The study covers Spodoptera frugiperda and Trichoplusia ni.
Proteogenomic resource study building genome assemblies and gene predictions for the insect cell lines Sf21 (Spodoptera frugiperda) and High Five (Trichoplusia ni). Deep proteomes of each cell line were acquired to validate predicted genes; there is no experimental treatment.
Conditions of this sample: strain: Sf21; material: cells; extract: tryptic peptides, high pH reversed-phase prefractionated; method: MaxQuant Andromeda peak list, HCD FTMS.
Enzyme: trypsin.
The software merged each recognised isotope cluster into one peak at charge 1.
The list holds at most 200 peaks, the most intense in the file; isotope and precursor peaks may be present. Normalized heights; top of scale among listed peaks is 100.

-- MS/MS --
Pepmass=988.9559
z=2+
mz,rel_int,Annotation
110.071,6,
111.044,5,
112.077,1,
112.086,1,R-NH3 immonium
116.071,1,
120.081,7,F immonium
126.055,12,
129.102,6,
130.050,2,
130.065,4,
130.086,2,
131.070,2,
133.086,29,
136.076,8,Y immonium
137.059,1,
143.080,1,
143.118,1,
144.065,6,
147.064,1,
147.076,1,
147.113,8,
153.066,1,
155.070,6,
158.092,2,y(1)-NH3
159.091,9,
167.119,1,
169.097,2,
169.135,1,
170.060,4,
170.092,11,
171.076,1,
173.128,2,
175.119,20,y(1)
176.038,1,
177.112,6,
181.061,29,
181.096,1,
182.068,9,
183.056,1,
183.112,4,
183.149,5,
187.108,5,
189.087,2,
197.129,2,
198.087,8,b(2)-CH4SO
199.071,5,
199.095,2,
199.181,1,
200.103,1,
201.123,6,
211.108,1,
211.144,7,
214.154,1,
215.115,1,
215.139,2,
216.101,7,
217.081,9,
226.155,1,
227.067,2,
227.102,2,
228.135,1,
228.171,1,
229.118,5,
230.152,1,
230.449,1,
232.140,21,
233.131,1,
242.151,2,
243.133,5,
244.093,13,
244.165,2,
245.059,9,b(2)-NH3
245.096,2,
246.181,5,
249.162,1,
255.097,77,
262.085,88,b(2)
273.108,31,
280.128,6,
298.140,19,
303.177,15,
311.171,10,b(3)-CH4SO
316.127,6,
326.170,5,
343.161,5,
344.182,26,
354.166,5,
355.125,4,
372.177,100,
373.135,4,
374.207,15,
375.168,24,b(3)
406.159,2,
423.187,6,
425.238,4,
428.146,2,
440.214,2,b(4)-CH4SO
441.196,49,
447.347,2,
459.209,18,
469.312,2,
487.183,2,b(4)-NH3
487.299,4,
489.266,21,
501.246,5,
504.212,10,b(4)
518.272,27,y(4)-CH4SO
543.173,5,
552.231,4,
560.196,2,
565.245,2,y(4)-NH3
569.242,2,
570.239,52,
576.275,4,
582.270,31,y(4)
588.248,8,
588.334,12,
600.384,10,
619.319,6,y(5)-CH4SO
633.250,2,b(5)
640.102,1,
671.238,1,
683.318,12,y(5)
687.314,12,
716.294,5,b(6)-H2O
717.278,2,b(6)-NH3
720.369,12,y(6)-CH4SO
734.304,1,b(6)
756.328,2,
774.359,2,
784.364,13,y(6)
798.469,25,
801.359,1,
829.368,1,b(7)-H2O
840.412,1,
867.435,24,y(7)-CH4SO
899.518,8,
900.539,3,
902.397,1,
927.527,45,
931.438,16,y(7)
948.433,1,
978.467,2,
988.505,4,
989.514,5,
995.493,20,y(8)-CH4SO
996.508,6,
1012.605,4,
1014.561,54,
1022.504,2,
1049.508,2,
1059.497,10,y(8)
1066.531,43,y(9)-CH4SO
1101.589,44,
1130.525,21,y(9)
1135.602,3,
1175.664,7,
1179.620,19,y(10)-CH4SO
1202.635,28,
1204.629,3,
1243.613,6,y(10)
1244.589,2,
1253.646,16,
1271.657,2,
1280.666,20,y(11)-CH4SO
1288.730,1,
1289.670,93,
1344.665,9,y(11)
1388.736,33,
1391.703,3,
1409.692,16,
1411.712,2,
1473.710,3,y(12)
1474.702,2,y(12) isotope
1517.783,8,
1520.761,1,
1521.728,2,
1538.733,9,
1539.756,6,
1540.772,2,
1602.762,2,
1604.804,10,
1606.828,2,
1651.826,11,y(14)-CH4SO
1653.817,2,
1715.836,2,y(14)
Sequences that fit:
1. NM[Oxidation]LEETLAQFTTPM[Oxidation]YR 99%
Formula: C85H133N21O29S2
Monoisotopic mass: 1975.9020 Da
Error: -2.4 ppm
Explained intensity: 28%
Bonds covered: 12 of 15
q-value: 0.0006
Neutral mass: 1975.897 Da
Residues the ladder does not order: N1-M2, P13-Y15